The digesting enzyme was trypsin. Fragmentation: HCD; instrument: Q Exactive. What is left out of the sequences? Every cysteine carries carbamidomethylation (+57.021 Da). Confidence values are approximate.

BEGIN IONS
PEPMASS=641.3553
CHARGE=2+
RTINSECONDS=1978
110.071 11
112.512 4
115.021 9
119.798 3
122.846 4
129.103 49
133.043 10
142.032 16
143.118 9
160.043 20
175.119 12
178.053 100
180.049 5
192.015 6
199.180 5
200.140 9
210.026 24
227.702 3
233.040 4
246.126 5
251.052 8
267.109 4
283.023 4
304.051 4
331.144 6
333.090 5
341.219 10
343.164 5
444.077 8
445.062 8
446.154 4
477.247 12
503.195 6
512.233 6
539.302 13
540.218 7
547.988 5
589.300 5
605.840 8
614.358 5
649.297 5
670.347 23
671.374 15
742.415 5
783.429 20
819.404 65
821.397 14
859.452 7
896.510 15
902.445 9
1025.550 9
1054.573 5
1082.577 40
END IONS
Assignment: AKGELIMGIGHR
Confidence in the match: very high
Modifications: none | Calculated monoisotopic mass: 1280.7023 Da | Share of listed intensity explained: 24% | Bonds covered: 8 of 11 | Observed mass: 1280.696 Da | Residues whose order the peaks leave open: G8-H11
Interpreted peaks: 110.071 H immonium, 175.119 y1, 200.140 b2, 539.302 y5, 605.840 y11²⁺, 670.347 y6, 783.429 y7, 896.510 y8, 1025.550 y9, 1082.577 y10